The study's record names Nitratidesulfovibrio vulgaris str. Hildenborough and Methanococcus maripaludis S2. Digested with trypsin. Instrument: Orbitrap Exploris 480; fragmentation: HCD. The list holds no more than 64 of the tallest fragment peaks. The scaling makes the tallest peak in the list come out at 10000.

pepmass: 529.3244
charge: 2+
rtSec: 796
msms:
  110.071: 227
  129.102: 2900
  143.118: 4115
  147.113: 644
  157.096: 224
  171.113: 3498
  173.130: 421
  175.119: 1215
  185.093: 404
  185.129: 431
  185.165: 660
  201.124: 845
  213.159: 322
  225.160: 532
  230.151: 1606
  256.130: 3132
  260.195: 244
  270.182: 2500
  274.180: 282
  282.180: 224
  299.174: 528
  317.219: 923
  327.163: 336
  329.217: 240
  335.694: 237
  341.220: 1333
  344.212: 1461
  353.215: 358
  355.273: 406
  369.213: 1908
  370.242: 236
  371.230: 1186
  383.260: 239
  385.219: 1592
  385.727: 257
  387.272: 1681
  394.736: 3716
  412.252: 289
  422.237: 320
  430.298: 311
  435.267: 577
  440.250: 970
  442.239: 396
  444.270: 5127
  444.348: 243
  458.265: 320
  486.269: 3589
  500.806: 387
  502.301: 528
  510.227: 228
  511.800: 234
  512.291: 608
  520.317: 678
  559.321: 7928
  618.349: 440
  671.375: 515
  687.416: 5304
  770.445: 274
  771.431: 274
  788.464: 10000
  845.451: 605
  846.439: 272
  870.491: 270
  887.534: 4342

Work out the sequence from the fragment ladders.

Charge 2+ and m/z 529.3244 put the neutral mass of the precursor at 1056.634 Da.

y series, C-terminal end first, starting from the mass of water plus a proton (19.018):
y1 175.119: +156.101 = R
y3 387.272: +212.153 = a gap that could be L/I + V
y4 502.301: +115.029 = D
y5 559.321: +57.020 = G
y6 687.416: +128.095 = K
y7 788.464: +101.048 = T
y8 887.534: +99.070 = V
Delta (MH+ - last y): 170.11 = a gap that could be A + V, or G + L/I

b ladder from the N-terminus, baseline proton = 1.007:
b2 171.113: +170.106 = a gap that could be A + V, or G + L/I
b3 270.182: +99.069 = V
b4 371.230: +101.048 = T
b? 671.375: +300.145 = a gap, left open
Gap from the last b ion to MH+ - H2O: 368.26 = a gap, left open

Putting the steps together: [gap 170.106]VTKGD[gap 212.153]R. This is not a full sequence.

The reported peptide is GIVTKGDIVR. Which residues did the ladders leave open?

The gap of 170.106 is GI, calculated 170.106.
The gap of 212.153 is IV, calculated 212.152.
Whole peptide: calculated 1056.629 Da, measured 1056.634.

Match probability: 0.99
Peak annotations: a2 at 143.118, b2 at 171.113, VT-CO internal at 173.130, y1 at 175.119, IV-CO internal at 185.165, VT internal at 201.124, IV internal at 213.159, TK internal at 230.151, b3 at 270.182, VTK internal at 329.217, y6-NH3²⁺ at 335.694, y6²⁺ at 344.212, b4-H2O at 353.215, y3-NH3 at 370.242, b4 at 371.230, y7-H2O²⁺ at 385.727, y3 at 387.272, y7²⁺ at 394.736, y8-H2O²⁺ at 435.267, y8²⁺ at 444.270, y4 at 502.301, prec-H2O²⁺ at 520.317, y5 at 559.321, b7 at 671.375, y6 at 687.416, y7-NH3 at 771.431, y7 at 788.464, y8 at 887.534